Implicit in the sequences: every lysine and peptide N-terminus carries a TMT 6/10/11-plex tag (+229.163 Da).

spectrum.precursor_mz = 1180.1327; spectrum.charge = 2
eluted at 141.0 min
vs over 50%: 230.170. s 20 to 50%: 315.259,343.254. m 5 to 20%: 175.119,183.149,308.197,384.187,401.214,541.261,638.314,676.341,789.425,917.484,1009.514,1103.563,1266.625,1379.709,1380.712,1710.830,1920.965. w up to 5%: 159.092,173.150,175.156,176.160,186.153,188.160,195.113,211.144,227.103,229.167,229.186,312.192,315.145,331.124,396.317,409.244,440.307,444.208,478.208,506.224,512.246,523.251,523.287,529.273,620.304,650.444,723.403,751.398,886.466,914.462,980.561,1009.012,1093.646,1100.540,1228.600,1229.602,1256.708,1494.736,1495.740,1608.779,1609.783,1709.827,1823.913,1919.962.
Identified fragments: imm W = 159.092 | y1+ = 175.119 | int(PL-CO) = 183.149 | int(PP) = 195.113 | int(PL) = 211.144 | int(PE) = 227.103 | tag ion = 230.170 | int(PPL) = 308.197 | int(PLT) = 312.192 | int(WQ) = 315.145 | a1+ = 315.259 | int(TND) = 331.124 | b1+ = 343.254 | y3-NH3+ = 384.187 | y3+ = 401.214 | int(PPLT) = 409.244 | b2+ = 440.307 | int(LTND) = 444.208 | int(YWQ) = 478.208 | int(NDLY) = 506.224 | y4-NH3+ = 512.246 | int(PPLTN) = 523.287 | y4+ = 529.273 | int(PLTND) = 541.261 | int(PPLTND) = 638.314 | b4+ = 650.444 | y5+ = 676.341 | y6+ = 789.425 | y7+ = 917.484 | b7+ = 980.561 | y16++ = 1009.012 | b8+ = 1093.646 | y8+ = 1103.563 | b9+ = 1256.708 | y9+ = 1266.625 | y10+ = 1379.709 | y10+ 13C = 1380.712 | y11+ = 1494.736 | y11+ 13C = 1495.740 | y12+ = 1608.779 | y12+ 13C = 1609.783 | y13+ = 1709.827 | y13+ 13C = 1710.830 | y15+ = 1919.962 | y15+ 13C = 1920.965
Putative peptide: LPPLTNDLYWQIFQPER (prob. 0.99)
Modified residues: only the fixed ones
Calculated mass: 2358.2575 Da
Matched intensity: 86%
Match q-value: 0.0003
Source protein: Uncharacterized protein, isoform D (Dmel\CG31974, M9PDQ9)
Position in protein: 66-82
Protein's organism: Drosophila melanogaster

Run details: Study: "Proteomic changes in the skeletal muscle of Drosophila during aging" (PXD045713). The sample under study is from Drosophila melanogaster. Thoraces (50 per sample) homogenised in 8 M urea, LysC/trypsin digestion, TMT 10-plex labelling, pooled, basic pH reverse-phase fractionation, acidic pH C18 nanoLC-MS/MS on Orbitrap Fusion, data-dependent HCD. Conditions of this sample: run type: fraction series; strain: w1118; material: thorax (skeletal muscle), male; mixed conditions: age 1 week and 8 weeks; fraction: 13. The digesting enzyme was trypsin. Spectra were recorded on Orbitrap Fusion using HCD fragmentation.